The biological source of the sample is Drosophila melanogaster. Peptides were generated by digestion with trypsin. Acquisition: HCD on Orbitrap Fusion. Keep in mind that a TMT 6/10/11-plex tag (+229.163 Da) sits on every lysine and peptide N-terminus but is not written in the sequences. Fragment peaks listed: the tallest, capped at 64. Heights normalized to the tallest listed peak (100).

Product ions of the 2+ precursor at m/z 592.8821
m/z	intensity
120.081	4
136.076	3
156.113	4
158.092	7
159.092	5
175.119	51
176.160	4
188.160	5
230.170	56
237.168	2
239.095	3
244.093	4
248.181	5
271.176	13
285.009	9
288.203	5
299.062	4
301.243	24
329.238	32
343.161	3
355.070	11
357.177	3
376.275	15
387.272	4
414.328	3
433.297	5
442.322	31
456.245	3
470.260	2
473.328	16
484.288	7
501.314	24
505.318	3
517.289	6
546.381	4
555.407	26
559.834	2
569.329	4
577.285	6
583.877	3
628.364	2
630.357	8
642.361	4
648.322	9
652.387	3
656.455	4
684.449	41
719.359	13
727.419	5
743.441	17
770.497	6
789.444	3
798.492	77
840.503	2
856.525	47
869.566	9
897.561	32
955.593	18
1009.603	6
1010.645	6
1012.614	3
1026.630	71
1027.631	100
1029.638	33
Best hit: VLLENVIR, 50% / LVLENVIR, 25%
The peaks leave doubt about the order of one residue pair.
Peak labels, assuming the first: y1-NH3 (158.092) | y1 (175.119) | whole tag (230.170) | int(EN) (244.093) | y2-NH3 (271.176) | y2 (288.203) | a1 (301.243) | b1 (329.238) | int(ENV) (343.161) | int(LEN) (357.177) | y3 (387.272) | a2 (414.328) | b2 (442.322) | int(LENV) (456.245) | int(LLEN) (470.260) | y4-NH3 (484.288) | y4 (501.314) | b3 (555.407) | precursor-H2O++ (583.877) | y5 (630.357) | a4 (656.455) | b4 (684.449) | y6 (743.441) | a5 (770.497) | b5 (798.492) | y7 (856.525) | a6 (869.566) | b6 (897.561) | b7 (1010.645)